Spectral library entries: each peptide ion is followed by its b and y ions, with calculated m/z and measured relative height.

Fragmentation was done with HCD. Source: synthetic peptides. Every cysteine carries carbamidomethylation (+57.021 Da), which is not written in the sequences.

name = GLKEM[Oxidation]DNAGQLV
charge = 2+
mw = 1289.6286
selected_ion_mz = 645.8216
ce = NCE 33
mz | rel_int (%) | label
:-: | :-: | :-:
118.086 | 19 | y1
171.113 | 12 | b2
231.170 | 95 | y2
299.208 | 4 | b3
359.229 | 3 | y3
402.681 | 10 | b7 2+
428.250 | 14 | b4
438.200 | 34 | b8 2+
466.711 | 20 | b9 2+
530.740 | 15 | b10 2+
575.286 | 18 | b5
587.282 | 13 | b11 2+
690.313 | 18 | b6
804.356 | 33 | b7
875.393 | 36 | b8
932.414 | 37 | b9
1060.473 | 100 | b10
1120.530 | 2 | y10
1173.557 | 6 | b11

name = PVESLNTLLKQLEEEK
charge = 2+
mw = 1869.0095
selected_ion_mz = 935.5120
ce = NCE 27
mz | rel_int (%) | label
:-: | :-: | :-:
197.128 | 50 | b2
276.155 | 50 | y2
326.171 | 50 | b3
405.198 | 25 | y3
413.203 | 50 | b4
534.241 | 25 | y4
647.325 | 25 | y5
772.930 | 25 | y13 2+
775.383 | 50 | y6
837.451 | 100 | y14 2+
862.459 | 25 | b15 2+
886.986 | 25 | y15 2+
903.478 | 75 | y7
1016.562 | 50 | y8
1129.646 | 25 | y9
1230.694 | 50 | y10
1344.737 | 75 | y11

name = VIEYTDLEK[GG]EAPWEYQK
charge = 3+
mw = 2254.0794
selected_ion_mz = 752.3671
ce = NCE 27
mz | rel_int (%) | label
:-: | :-: | :-:
147.113 | 7 | y1
213.160 | 52 | b2
275.171 | 8 | y2
284.142 | 2 | y4 2+
342.202 | 16 | b3
425.708 | 15 | y6 2+
438.235 | 20 | y3
461.227 | 2 | y7 2+
505.266 | 3 | b4
567.277 | 11 | y4
606.313 | 2 | b5
646.817 | 6 | y9 2+
711.338 | 5 | y10 2+
721.340 | 4 | b6
753.357 | 12 | y5
767.880 | 6 | y11 2+
825.394 | 8 | y12 2+
834.424 | 3 | b7
850.409 | 100 | y6
875.918 | 15 | y13 2+
921.446 | 41 | y7
957.449 | 21 | y14 2+
963.467 | 3 | b8
1021.971 | 45 | y15 2+
1050.489 | 27 | y8
1078.513 | 10 | y16 2+
1292.627 | 17 | y9
1421.670 | 11 | y10
1534.754 | 2 | y11

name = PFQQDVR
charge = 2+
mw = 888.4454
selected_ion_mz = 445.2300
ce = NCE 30
mz | rel_int (%) | label
:-: | :-: | :-:
175.119 | 14 | y1
245.128 | 24 | b2
274.187 | 100 | y2
323.169 | 2 | y5 2+
373.187 | 12 | b3
389.214 | 8 | y3
396.704 | 3 | y6 2+
501.246 | 4 | b4
517.273 | 28 | y4
616.273 | 15 | b5
645.331 | 91 | y5
792.400 | 85 | y6

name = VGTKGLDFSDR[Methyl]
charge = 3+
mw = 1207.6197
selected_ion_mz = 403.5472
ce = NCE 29
mz | rel_int (%) | label
:-: | :-: | :-:
157.097 | 7 | b2
189.135 | 33 | y1
269.635 | 3 | y4 2+
304.162 | 10 | y2
336.190 | 1 | b7 2+
391.194 | 54 | y3
476.248 | 47 | y8 2+
526.772 | 8 | y9 2+
538.262 | 47 | y4
555.283 | 54 | y10 2+
556.345 | 2 | b6
653.289 | 39 | y5
671.372 | 13 | b7
766.373 | 19 | y6
823.394 | 100 | y7
951.489 | 8 | y8

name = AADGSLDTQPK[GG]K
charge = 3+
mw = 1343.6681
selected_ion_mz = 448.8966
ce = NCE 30
mz | rel_int (%) | label
:-: | :-: | :-:
143.081 | 27 | b2
147.113 | 8 | y1
243.655 | 5 | y3 2+
258.108 | 5 | b3
358.208 | 3 | y5 2+
389.251 | 8 | y2
402.162 | 3 | b5
486.303 | 100 | y3
614.362 | 4 | y4
630.273 | 7 | b7
637.323 | 2 | y11 2+
715.410 | 12 | y5
830.437 | 22 | y6
943.521 | 6 | y7

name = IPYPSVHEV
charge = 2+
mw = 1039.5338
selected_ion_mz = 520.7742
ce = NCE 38
mz | rel_int (%) | label
:-: | :-: | :-:
118.086 | 5 | y1
211.144 | 34 | b2
334.174 | 10 | y6 2+
384.188 | 63 | y3
483.256 | 8 | y4
570.288 | 13 | y5
667.341 | 100 | y6
830.404 | 19 | y7
927.457 | 6 | y8

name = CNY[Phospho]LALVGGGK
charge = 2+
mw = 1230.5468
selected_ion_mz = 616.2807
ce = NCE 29
mz | rel_int (%) | label
:-: | :-: | :-:
147.113 | 17 | y1
204.134 | 9 | y2
261.156 | 20 | y3
275.081 | 22 | b2
318.177 | 100 | y4
417.246 | 46 | y5
518.111 | 36 | b3
530.330 | 38 | y6
536.265 | 4 | y10 2+
601.367 | 55 | y7
631.195 | 12 | b4
702.232 | 19 | b5
714.451 | 41 | y8
815.316 | 13 | b6
914.384 | 3 | b7
957.481 | 46 | y9
1071.523 | 10 | y10

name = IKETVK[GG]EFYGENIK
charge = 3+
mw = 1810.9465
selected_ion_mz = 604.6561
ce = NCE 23
mz | rel_int (%) | label
:-: | :-: | :-:
147.113 | 8 | y1
242.186 | 21 | b2
260.197 | 2 | y2
362.187 | 10 | y6 2+
371.229 | 5 | b3
374.240 | 4 | y3
407.245 | 20 | b6 2+
435.721 | 10 | y7 2+
471.766 | 27 | b7 2+
472.277 | 18 | b4
503.282 | 4 | y4
545.301 | 46 | b8 2+
560.304 | 79 | y5
571.345 | 24 | b5
621.312 | 31 | y9 2+
626.832 | 26 | b9 2+
670.846 | 9 | y10 2+
719.864 | 3 | b11 2+
721.370 | 8 | y11 2+
723.367 | 100 | y6
776.886 | 22 | b12 2+
785.891 | 43 | y12 2+
813.483 | 7 | b6
833.428 | 6 | b13 2+
849.938 | 29 | y13 2+
870.436 | 50 | y7
942.525 | 12 | b7
999.478 | 28 | y8
1089.594 | 6 | b8

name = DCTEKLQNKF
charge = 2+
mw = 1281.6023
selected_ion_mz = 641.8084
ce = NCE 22
mz | rel_int (%) | label
:-: | :-: | :-:
166.086 | 18 | y1
276.065 | 31 | b2
294.181 | 18 | y2
408.224 | 13 | y3
504.280 | 11 | y8 2+
506.155 | 13 | b4
536.283 | 11 | y4
559.269 | 67 | b9 2+
584.295 | 100 | y9 2+
747.334 | 20 | b6
875.393 | 29 | b7
906.504 | 11 | y7
989.436 | 22 | b8
1007.552 | 16 | y8

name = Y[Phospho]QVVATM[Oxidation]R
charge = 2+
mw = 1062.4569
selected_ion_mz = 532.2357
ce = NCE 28
mz | rel_int (%) | label
:-: | :-: | :-:
175.119 | 8 | y1
322.154 | 5 | y2
372.096 | 100 | b2
410.721 | 3 | y7 2+
423.202 | 22 | y3
471.164 | 43 | b3
494.239 | 75 | y4
570.232 | 11 | b4
593.308 | 88 | y5
692.376 | 69 | y6

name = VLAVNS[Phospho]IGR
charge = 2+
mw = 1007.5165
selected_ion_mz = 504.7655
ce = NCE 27
mz | rel_int (%) | label
:-: | :-: | :-:
175.119 | 3 | y1
213.160 | 49 | b2
232.140 | 8 | y2
284.197 | 23 | b3
313.637 | 1 | y5 2+
345.224 | 7 | y3
363.171 | 4 | y6 2+
383.265 | 2 | b4
398.689 | 9 | y7 2+
455.231 | 13 | y8 2+
512.223 | 4 | y4
626.266 | 22 | y5
725.334 | 27 | y6
796.371 | 100 | y7
909.455 | 10 | y8

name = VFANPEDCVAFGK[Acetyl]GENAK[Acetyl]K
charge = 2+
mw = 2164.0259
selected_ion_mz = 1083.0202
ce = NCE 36
mz | rel_int (%) | label
:-: | :-: | :-:
147.113 | 6 | y1
247.144 | 100 | b2
317.218 | 62 | y2
318.181 | 31 | b3
388.255 | 28 | y3
432.224 | 14 | b4
502.298 | 39 | y4
631.341 | 11 | y5
688.362 | 77 | y6
858.468 | 24 | y7
915.489 | 77 | y8
1062.558 | 61 | y9
1133.595 | 63 | y10
1232.663 | 11 | y11
1392.694 | 13 | y12
1507.721 | 5 | y13